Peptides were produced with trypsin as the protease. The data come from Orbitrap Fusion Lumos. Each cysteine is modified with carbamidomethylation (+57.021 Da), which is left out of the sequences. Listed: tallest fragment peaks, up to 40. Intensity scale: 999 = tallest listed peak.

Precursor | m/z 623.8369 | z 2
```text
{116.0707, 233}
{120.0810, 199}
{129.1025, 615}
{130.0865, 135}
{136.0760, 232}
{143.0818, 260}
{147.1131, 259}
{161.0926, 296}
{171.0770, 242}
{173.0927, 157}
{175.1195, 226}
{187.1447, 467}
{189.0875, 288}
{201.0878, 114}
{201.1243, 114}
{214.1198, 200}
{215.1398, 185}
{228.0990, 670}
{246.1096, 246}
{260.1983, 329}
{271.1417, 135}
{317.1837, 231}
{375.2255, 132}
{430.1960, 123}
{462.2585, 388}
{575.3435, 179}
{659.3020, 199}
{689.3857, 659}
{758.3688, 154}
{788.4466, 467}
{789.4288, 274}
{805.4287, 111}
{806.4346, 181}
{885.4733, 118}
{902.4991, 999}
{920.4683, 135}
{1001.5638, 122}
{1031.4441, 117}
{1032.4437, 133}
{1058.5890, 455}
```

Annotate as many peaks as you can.
147.1131 = y1; 260.1983 = y2; 375.2255 = y3; 462.2585 = y4; 575.3435 = y5; 689.3857 = y6; 902.4991 = y8; 1001.5638 = y9; 1058.5890 = y10; 189.0875 = b2; 246.1096 = b3; 129.1025 = y1-H2O; 130.0865 = y1-NH3; 885.4733 = y8-NH3; 171.0770 = b2-H2O; 228.0990 = b3-H2O; 161.0926 = a2; 201.1243 = internal-IS; 214.1198 = internal-VN; 271.1417 = internal-GVN; 430.1960 = internal-NISD

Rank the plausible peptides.
STGVNVNISDLK (confidence 0.99)

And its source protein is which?
Lysophospholipase D GDPD1 (GDPD1, A0A6J2FPL0), residues 180 to 191 (other genes whose proteins hold it: 1).

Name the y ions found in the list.
y1, y2, y3, y4, y5, y6, y8, y9 and y10.

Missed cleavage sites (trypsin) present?
None.